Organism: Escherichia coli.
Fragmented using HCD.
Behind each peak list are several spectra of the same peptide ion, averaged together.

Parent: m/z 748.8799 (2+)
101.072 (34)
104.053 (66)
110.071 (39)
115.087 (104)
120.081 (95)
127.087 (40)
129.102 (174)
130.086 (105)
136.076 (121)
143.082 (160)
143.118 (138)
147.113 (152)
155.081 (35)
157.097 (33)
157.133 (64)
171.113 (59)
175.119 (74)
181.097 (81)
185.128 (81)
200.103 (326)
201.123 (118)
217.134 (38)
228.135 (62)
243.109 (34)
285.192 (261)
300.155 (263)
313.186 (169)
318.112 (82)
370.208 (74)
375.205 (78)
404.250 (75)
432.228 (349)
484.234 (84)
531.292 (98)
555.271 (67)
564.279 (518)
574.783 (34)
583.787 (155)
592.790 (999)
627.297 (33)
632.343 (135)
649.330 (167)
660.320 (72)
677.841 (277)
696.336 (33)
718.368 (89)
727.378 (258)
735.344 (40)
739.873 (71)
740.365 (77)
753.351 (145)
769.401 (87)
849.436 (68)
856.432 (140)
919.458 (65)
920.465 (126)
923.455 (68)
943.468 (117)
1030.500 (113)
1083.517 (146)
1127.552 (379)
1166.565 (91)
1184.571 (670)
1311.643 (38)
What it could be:
#1 [Carbamyl]-VGIGPSSSHTVGPMK (prob. 99%)
Mods: carbamylation on the N-terminus
Formula: C63H105N19O21S
Theoretical neutral mass: 1495.7453 Da
Explained intensity: 74%
Backbone bonds with an ion: 13 of 14
Protein: L-serine dehydratase 1 (sdaA, P16095)
Ions assigned:
mz,ion
104.053,immonium M
110.071,immonium H
115.087,a1
127.087,int(GP-CO)
129.102,y1-H2O
130.086,y1-NH3
143.082,b1
143.118,int(GI-CO)
147.113,y1
155.081,int(GP)
157.097,int(VG)
171.113,int(GI)
200.103,b2
201.123,int(TV)
228.135,int(GIG)
285.192,a3
313.186,b3
370.208,b4
375.205,y3
432.228,y4
531.292,y5
555.271,y11-H2O^2
564.279,y11^2
583.787,y12-H2O^2
592.790,y12^2
632.343,y6
649.330,y13^2
677.841,y14^2
739.873,p-H2O^2
740.365,p-NH3^2
769.401,y7
856.432,y8
943.468,y9
1030.500,y10
1127.552,y11
1166.565,y12-H2O
1184.571,y12